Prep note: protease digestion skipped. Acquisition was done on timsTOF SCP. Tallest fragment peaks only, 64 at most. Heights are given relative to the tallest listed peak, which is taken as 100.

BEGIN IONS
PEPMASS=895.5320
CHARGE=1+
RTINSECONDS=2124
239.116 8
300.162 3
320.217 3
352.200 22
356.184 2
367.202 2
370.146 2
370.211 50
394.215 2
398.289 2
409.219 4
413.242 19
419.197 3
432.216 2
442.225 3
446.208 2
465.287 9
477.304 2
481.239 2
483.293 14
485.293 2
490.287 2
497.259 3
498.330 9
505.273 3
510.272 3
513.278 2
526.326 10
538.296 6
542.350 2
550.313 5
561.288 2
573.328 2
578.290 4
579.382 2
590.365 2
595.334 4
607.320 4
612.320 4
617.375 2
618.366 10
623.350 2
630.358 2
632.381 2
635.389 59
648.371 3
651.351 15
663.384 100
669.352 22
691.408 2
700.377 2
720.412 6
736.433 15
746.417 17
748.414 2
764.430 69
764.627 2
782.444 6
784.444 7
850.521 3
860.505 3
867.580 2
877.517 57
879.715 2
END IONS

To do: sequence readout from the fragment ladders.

At charge 1+, a precursor m/z of 895.5320 gives a neutral mass of 894.525 Da.

The y ladder begins at 19.018 (water plus a proton) and is read from the C-terminus:
y 370.211: +351.193 = an open gap
y 483.293: +113.082 = L/I
y 669.352: +186.059 = maybe A + D, or E + G; order not shown
y 782.444: +113.092 = L/I
From the last y ion up to MH+: 113.09 = L/I

b ladder from the N-terminus, baseline proton = 1.007:
b 413.242: +412.235 = an open gap
b 526.326: +113.084 = L/I
b 663.384: +137.058 = H
b 764.430: +101.046 = T
Gap from the last b ion to MH+ - H2O: 113.09 = L/I

These steps get as far as LL{186.059}LHTL, leaving the gaps open. Leu and Ile weigh the same, so both are written L.

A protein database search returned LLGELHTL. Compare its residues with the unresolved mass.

GE weighs 186.064, for the gap of 186.059.
The peptide's calculated mass is 894.517 Da.

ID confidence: confident, 98%
Fragment annotation:
* 239.116 = internal HT
* 352.200 = y3-H2O
* 370.211 = y3
* 413.242 = b4
* 465.287 = y4-H2O
* 481.239 = internal ELHT
* 483.293 = y4
* 498.330 = a5
* 526.326 = b5
* 635.389 = a6
* 651.351 = y6-H2O
* 663.384 = b6
* 669.352 = y6
* 736.433 = a7
* 746.417 = b7-H2O
* 764.430 = b7
* 782.444 = y7
* 877.517 = prec-H2O